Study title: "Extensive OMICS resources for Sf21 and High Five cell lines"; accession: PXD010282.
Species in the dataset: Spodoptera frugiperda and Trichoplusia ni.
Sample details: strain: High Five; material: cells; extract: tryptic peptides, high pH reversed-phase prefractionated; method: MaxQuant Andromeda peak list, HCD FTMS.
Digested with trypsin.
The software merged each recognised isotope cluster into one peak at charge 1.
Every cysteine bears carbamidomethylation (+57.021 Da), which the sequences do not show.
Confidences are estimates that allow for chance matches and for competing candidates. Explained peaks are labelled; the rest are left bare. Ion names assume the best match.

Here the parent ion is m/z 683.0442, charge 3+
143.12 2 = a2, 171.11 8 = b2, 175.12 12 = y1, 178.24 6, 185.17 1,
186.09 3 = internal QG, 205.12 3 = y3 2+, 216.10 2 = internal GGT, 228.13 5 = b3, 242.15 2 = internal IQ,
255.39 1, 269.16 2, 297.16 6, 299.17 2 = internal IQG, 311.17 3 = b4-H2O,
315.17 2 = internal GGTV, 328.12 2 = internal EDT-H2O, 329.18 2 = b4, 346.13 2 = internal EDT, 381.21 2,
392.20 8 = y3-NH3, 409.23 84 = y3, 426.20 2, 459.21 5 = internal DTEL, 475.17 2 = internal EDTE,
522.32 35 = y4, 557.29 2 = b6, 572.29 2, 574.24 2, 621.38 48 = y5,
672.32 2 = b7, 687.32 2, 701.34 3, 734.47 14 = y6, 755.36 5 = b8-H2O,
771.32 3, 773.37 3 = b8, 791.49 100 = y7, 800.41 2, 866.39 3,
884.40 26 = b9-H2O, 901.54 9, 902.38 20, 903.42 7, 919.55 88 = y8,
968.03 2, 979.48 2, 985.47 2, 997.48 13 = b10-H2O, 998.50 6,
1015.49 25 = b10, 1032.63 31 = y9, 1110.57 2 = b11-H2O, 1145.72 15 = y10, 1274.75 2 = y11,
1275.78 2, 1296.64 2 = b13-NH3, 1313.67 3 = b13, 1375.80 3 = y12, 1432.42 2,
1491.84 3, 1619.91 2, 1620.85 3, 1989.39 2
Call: IGGTVEDTELIQGLVIPHR
Certainty: secure
Chemical formula: C90H151N25O29
Calculated mass: 2046.1110 Da
Mass error: -0.1 ppm
Intensity explained: 85%
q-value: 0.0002
Protein: T-complex protein 1 subunit delta (LOC113497142, A0A7E5VVN0)
Location: 210-228
Residues the ladder does not order: I1-G2, V5-E6, P17-H18